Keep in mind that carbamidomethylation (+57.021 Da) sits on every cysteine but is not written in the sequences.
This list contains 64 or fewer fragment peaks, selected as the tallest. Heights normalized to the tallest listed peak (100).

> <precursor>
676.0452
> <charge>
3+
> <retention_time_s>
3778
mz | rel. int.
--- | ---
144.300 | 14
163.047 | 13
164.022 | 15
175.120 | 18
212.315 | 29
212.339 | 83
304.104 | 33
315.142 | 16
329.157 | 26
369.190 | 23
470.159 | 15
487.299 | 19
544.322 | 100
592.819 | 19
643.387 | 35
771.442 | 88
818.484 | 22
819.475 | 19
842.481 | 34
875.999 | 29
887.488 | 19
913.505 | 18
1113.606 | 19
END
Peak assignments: 175.120 y1 | 487.299 y4 | 544.322 y5 | 592.819 b11++ | 643.387 y6 | 771.442 y8 | 818.484 y16++ | 842.481 y9 | 875.999 y17++ | 913.505 y10 | 1113.606 b10
Peptide: GAFDK(ac)TRPVVAAGAVGLAQR
Probability: 90%
Error: +0.9 ppm | Explained intensity: 57% | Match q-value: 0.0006 | Taxon: Homo sapiens | Precursor neutral mass: 2025.114 Da | Cleavage: one end was not made by the enzyme | Order taken from the database: G1-F3, K5-V10, G13-A14, L17-Q19

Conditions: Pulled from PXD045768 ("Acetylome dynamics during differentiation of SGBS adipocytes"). The origin of the sample is Homo sapiens. Experimental condition: strain: SGBS; material: differentiating adipocytes (cells); treatment: adipogenic differentiation; extract: acetyl-lysine immunoaffinity enriched peptides. The digest was prepared with trypsin. The instrument in this experiment was Q Exactive HF.